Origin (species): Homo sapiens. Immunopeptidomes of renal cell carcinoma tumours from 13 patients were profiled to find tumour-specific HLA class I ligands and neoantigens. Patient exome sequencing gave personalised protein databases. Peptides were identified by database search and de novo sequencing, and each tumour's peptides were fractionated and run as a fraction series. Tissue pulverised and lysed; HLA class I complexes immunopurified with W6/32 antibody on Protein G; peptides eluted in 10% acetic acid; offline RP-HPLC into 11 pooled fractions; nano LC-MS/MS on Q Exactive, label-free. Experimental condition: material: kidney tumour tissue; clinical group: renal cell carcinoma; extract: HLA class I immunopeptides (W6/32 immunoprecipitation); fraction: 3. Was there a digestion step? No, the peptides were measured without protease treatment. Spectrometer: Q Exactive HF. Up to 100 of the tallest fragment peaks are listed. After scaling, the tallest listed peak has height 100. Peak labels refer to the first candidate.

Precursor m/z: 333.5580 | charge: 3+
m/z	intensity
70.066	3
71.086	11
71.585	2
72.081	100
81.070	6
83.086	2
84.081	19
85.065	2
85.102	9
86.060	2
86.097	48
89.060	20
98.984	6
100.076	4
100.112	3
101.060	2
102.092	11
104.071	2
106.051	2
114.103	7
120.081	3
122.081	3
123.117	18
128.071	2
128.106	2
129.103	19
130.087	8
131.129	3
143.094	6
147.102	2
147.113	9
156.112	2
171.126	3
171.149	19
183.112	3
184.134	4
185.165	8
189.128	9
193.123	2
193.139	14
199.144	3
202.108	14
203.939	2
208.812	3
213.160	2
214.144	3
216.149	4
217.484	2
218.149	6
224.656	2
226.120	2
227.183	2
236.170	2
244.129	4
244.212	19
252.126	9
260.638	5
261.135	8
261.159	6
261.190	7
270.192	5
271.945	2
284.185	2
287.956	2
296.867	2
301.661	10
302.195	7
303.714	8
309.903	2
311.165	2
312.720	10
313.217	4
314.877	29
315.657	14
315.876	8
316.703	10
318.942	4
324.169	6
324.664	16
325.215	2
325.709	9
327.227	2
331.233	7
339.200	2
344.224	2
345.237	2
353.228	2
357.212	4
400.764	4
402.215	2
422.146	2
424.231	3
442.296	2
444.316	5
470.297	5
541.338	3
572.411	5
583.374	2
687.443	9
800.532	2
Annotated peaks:
72.081 imm(V)
84.081 imm(K-NH3)
86.097 imm(L/I)
129.103 y1-H2O
130.087 y1-NH3
147.113 y1
171.149 a2
199.144 b2
218.149 y2
325.709 b6-H2O++
331.233 y3
344.224 y6++
357.212 int(LDK)
400.764 y7++
444.316 y4
470.297 int(LDKL)
572.411 y5
687.443 y6
800.532 y7
Rank 1: VVLDKLLAK
Reliability: secure, 99%
Mods: none
Error: -1.4 ppm
Bonds covered: 7 of 8
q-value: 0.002
Protein match: SWI/SNF-related matrix-associated actin-dependent regulator of chromatin subfamily A member 1 (SMARCA1, P28370)
Organism: Homo sapiens
Precursor neutral mass: 997.652 Da